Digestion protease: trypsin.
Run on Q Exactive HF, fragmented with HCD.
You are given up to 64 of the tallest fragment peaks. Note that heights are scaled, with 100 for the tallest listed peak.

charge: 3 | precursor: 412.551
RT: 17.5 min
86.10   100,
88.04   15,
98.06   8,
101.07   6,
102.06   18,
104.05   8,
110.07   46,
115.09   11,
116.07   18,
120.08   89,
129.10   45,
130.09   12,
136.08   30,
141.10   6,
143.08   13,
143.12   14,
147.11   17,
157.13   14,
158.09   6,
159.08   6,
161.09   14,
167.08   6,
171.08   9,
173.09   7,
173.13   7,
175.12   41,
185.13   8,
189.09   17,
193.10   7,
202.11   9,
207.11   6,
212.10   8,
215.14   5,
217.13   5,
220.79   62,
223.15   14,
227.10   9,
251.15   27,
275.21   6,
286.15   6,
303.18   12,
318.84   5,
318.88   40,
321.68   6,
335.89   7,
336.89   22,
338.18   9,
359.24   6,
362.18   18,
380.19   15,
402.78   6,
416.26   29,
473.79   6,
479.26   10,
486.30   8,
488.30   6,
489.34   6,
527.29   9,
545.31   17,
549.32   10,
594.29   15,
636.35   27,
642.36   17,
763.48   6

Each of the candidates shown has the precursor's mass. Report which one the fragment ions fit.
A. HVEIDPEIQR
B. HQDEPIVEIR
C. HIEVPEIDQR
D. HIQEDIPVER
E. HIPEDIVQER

A, that is, HVEIDPEIQR.

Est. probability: 0.99
Assignments: 86.10 = imm L/I | 88.04 = imm D | 101.07 = imm Q | 102.06 = imm E | 110.07 = imm H | 158.09 = y(1)-NH3 | 175.12 = y(1) | 286.15 = y(2)-NH3 | 303.18 = y(2) | 321.68 = y(5) 2+ | 338.18 = a(3) | 416.26 = y(3) | 479.26 = b(4) | 527.29 = y(4)-H2O | 545.31 = y(4) | 594.29 = b(5) | 642.36 = y(5)